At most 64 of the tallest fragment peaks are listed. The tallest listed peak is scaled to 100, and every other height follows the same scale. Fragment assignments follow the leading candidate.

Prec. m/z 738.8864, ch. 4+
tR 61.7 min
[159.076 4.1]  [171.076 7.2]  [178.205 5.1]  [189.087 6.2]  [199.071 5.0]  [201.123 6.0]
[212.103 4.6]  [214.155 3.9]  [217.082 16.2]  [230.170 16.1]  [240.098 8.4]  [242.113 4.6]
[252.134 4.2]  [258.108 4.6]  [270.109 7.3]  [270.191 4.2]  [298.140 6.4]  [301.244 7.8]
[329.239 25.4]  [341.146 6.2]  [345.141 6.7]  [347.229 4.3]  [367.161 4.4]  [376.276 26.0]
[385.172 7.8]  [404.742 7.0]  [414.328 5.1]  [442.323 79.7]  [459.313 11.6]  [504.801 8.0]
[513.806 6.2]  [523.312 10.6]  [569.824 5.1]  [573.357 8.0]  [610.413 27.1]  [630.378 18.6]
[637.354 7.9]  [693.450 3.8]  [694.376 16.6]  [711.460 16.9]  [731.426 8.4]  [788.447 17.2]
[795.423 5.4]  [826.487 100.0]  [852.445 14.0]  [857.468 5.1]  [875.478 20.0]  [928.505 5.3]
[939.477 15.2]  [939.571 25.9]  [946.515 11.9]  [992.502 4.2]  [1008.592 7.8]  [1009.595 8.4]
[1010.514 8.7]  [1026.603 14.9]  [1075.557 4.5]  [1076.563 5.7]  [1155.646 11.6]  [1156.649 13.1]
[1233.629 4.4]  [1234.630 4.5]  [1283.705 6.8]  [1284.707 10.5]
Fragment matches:
b6+ 826.487
b2+ 442.323
b4+ 610.413
y1+ 376.276
b7+ 939.571
b1+ 329.239
y7-CH4SO+ 875.478
y4-CH4SO+ 630.378
y6-CH4SO+ 788.447
b5+ 711.460
y4+ 694.376
internal-TD 217.082
whole tag 230.170
y7+ 939.477
b8+ 1026.603
y6+ 852.445
b9+ isotope 1156.649
y8-CH4SO+ 946.515
b9+ 1155.646
y2-CH4SO+ 459.313
y2+ 523.312
b10+ isotope 1284.707
y8+ 1010.514
internal-EQ-H2O 240.098
y5-CH4SO+ 731.426
b8-H2O+ isotope 1009.595
y3-CH4SO+ 573.357
y3+ 637.354
internal-PATD 385.172
a1+ 301.244
b8-H2O+ 1008.592
internal-ST-H2O 171.076
b10+ 1283.705
internal-SEQ 345.141
internal-ST 189.087
internal-LS 201.123
y9-CH4SO+ isotope 1076.563
y5+ 795.423
a2+ 414.328
internal-TD-H2O 199.071
internal-EQ 258.108
y9-CH4SO+ 1075.557
y11-CH4SO+ isotope 1234.630
y11-CH4SO+ 1233.629
y8-H2O+ 992.502
internal-GT 159.076
b5-H2O+ 693.450
First choice: (tmt)-VIPATDLSEQISTAGTEASGTGNM(ox)K(tmt)
Chance of being right: 99%
Alternative assignments: none
Modifications: a TMT 6/10/11-plex tag on the N-terminus, oxidation on M24 and a TMT 6/10/11-plex tag on K25 | Theoretical neutral mass: 2951.5163 Da | Mass error: +0.1 ppm | Share of listed intensity explained: 88% | Protein: Glycogen phosphorylase, liver form (Pygl, Q9ET01) | Position in protein: 657-681 | Neutral mass: 2951.516 Da | Order not shown by the fragments: P3-A4, I11-E17

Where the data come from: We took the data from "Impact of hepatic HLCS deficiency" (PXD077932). In terms of species, the sample is from Mus musculus. Conditions of this sample: run type: fraction series; material: liver; genotype: Hlcs floxed; time: 24 h fasted; tmt mix: eGFP-injected control and iCre-injected Hlcs liver knockout; fraction: 3. Digestion: trypsin. Instrument: Orbitrap Fusion Lumos; fragmentation: HCD.